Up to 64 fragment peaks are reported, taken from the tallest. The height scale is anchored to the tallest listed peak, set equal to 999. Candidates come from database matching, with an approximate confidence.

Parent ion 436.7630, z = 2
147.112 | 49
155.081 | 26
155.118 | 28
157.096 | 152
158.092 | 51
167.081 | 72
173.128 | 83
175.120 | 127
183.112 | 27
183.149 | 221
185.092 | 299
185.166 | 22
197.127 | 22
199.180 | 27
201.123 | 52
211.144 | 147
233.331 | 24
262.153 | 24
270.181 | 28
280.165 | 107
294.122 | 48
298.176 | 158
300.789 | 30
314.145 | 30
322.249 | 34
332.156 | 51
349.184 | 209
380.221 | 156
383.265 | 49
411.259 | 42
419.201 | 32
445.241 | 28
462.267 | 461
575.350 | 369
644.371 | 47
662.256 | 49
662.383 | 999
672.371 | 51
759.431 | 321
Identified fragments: 157.096 is internal PS-CO, 158.092 is y_1-NH3, 167.081 is internal PS-H2O, 173.128 is internal SI-CO, 175.120 is y_1, 183.112 is internal SI-H2O, 183.149 is a_2, 185.092 is internal PS, 201.123 is internal SI, 211.144 is b_2, 262.153 is y_2, 270.181 is a_3, 280.165 is b_3-H2O, 298.176 is b_3, 332.156 is y_3-NH3, 349.184 is y_3, 380.221 is y_7^2, 383.265 is a_4, 411.259 is b_4, 445.241 is y_4-NH3, 462.267 is y_4, 575.350 is y_5, 644.371 is y_6-H2O, 662.383 is y_6, 759.431 is y_7
Sequences that fit: {"LPSIISSR": "confident"}
Modified residues: none
Formula: C38H69N11O12
Mass error: -1.5 ppm
Intensity explained: 90%
Backbone bonds with an ion: 7 of 7
Protein match: Methanethiol oxidase (Selenbp1, Q8VIF7)
Protein's organism: Rattus norvegicus
Neutral mass: 871.511 Da
Residues whose order the peaks leave open: none

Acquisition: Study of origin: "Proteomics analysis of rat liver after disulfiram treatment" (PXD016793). Sample from Rattus norvegicus. Sample details: strain: Sprague-Dawley; material: liver; treatment: none (standard diet alone); dose: 0 mg/kg body weight; medium: standard diet; time: 12 weeks. The proteins had been digested by trypsin. MS2 spectra: HCD, acquired on Q Exactive.